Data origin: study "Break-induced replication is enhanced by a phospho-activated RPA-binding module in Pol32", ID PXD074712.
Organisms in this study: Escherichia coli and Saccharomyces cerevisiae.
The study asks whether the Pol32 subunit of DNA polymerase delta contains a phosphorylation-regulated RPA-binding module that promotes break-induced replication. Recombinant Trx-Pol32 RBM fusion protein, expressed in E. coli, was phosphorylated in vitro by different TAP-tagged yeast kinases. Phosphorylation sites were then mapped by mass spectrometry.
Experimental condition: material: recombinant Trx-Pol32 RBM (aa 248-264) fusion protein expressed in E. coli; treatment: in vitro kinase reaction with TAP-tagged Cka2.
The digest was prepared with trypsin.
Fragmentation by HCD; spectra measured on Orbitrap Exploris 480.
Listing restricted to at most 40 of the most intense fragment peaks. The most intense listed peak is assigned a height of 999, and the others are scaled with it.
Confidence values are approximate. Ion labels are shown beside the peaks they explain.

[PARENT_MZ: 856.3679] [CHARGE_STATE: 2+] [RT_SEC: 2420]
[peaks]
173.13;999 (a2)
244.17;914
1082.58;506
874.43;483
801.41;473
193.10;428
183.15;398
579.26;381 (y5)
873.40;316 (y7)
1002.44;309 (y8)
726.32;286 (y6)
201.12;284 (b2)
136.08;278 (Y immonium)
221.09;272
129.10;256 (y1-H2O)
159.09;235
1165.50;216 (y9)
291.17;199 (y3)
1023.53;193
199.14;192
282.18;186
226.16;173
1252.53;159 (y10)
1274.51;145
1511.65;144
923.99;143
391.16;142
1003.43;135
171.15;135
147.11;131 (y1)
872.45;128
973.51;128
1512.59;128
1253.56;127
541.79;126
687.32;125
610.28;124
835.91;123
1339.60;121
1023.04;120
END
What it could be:
1. SLGDSSYEFFC[+57.0215]QSGK [confident, 99%]
Mods: carbamidomethylation on C11 | Chemical formula: C74H106N18O27S | Error: +1.0 ppm | Share of listed intensity explained: 37% | Cleavages seen: 9 of 14 | Observed mass: 1710.721 Da | Order not fixed by the main ion series: S1-L2, G3-S5, C11-Q12, S13-G14